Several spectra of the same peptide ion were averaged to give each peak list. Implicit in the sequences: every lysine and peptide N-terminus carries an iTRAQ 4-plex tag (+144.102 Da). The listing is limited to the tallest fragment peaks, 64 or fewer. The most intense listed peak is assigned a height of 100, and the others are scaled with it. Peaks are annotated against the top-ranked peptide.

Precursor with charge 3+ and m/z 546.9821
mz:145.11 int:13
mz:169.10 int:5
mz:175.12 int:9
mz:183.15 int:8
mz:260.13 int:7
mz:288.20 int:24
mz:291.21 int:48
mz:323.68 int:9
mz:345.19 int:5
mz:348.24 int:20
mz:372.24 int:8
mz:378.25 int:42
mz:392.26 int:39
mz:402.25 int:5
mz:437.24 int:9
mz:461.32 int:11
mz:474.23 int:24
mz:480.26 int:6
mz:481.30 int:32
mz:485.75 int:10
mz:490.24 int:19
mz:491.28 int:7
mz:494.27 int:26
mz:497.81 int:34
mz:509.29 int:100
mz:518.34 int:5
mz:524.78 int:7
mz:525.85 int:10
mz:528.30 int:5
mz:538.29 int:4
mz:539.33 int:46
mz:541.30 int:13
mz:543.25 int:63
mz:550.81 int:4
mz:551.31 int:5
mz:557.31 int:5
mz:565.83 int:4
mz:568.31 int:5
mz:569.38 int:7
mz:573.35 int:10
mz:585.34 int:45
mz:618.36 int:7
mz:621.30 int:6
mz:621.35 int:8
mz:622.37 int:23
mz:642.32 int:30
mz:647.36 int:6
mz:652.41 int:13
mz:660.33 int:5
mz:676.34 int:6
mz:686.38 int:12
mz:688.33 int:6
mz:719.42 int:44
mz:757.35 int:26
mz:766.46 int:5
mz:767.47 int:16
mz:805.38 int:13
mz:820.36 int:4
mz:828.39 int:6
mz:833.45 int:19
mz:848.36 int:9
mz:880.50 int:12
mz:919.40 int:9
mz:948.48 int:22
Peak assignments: y_1 +K = 291.21, y_2 +T = 392.26, y_3 +F = 539.33, y_4 +L = 652.41, y_5 +N = 766.46, y_6 +N = 880.50, y_8++ +HL = 565.83, b_2 +LN = 372.24, b_4++ +HH = 323.68, b_6++ +LN = 437.24, b_7++ +N = 494.27, b_8++ +L = 550.81, y_8-NH3++ = 557.31, b_3-H2O = 491.28, b_7-NH3++ = 485.75, a_3 = 481.30, p-NH3+++ = 541.30, intact tag = 145.11, b_8++ M+1 = 551.31
Likeliest peptide: LNHHLNNLFTK
Conf.: 0.99
Modified residues: only the fixed ones
Formula: C69[13C]6H119N21[15N]2O18
Calculated mass: 1637.9245 Da
Matched intensity: 29%
Bond coverage: 9 of 10

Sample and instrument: Sample organism: Plasmodium falciparum. The experiment used HCD for fragmentation.